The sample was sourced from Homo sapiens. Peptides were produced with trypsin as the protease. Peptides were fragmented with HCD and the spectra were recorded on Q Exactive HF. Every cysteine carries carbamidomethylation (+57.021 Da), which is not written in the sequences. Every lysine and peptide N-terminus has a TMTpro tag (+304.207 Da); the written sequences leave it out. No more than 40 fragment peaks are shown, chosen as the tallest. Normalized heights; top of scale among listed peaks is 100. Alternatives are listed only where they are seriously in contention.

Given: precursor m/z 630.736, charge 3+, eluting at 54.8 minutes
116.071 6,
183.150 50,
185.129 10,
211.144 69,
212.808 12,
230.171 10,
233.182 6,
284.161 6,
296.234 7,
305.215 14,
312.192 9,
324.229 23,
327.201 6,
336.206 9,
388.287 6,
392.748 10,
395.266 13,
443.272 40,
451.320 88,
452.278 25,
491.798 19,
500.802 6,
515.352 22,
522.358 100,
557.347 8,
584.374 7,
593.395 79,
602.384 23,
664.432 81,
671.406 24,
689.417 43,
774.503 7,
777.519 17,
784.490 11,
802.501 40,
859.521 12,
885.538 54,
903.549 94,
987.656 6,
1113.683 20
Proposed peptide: PLSSLTPLIAAAK [confident]
PTMs: only the fixed ones
Formula: C75[13C]14H154N16[15N]4O23
Theoretical neutral mass: 1889.1847 Da
Explained intensity: 83%
Backbone bonds with an ion: 10 of 12
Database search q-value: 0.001
Source protein: Serine/threonine-protein kinase PAK 1 (PAK1, Q13153)
Position in protein: 526-538
Residues the ladder does not order: P1-L2, P7-L8
What each peak is:
451.32 y1
522.36 y2
593.40 y3
664.43 y4
777.52 y5
987.66 y7
515.35 b2
602.38 b3
689.42 b4
802.50 b5
903.55 b6
1113.68 b8
584.37 b3-H2O
671.41 b4-H2O
784.49 b5-H2O
885.54 b6-H2O
774.50 a5
183.15 internal-PL-CO
185.13 internal-IA
211.14 internal-PL
312.19 internal-LTP
324.23 internal-PLI
327.20 internal-IAAA
395.27 internal-PLIA
305.22 tag ion